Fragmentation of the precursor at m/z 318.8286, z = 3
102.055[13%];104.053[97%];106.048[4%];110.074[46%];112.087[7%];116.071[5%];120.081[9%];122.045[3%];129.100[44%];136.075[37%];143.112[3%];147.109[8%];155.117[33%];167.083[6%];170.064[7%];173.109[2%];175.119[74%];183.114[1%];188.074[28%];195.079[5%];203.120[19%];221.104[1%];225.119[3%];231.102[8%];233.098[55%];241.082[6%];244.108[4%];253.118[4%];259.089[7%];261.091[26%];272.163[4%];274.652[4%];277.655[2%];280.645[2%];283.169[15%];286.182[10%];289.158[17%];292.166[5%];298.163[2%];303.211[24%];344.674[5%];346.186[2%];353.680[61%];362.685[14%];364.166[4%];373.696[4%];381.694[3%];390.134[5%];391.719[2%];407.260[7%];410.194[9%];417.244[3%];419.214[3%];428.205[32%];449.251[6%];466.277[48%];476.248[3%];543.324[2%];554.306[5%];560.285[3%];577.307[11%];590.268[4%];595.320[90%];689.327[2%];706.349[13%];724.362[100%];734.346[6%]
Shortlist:
  VMEEYKR (secure)
Modifications: none; Calculated mass: 953.4641 Da; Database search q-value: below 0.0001; Neutral mass: 953.464 Da; Order taken from the database: none
What each peak is: 175.119 [y(1)]; 303.211 [y(2)]; 466.277 [y(3)]; 595.320 [y(4)]; 298.163 [y(4)(2+)]; 724.362 [y(5)]; 362.685 [y(5)(2+)]; 428.205 [y(6)(2+)]; 449.251 [y(3)-17]; 577.307 [y(4)-18]; 289.158 [y(4)-18(2+)]; 706.349 [y(5)-18]; 353.680 [y(5)-18(2+)]; 203.120 [a(2)]; 261.091 [int(ME)]; 292.166 [int(YK)]; 390.134 [int(MEE)]; 102.055 [imm. E]; 104.053 [imm. M]; 112.087 [imm. R-17]; 136.075 [imm. Y]

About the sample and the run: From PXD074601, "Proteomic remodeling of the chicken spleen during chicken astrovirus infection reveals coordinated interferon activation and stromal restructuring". This one is from Gallus gallus. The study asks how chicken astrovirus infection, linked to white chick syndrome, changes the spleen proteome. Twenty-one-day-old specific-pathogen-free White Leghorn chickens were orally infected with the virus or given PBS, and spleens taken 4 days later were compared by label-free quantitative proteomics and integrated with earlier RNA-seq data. Conditions of this sample: strain: specific-pathogen-free White Leghorn; material: spleen; time: 4 days post-infection. The proteins were cleaved with trypsin. Instrument | Q Exactive.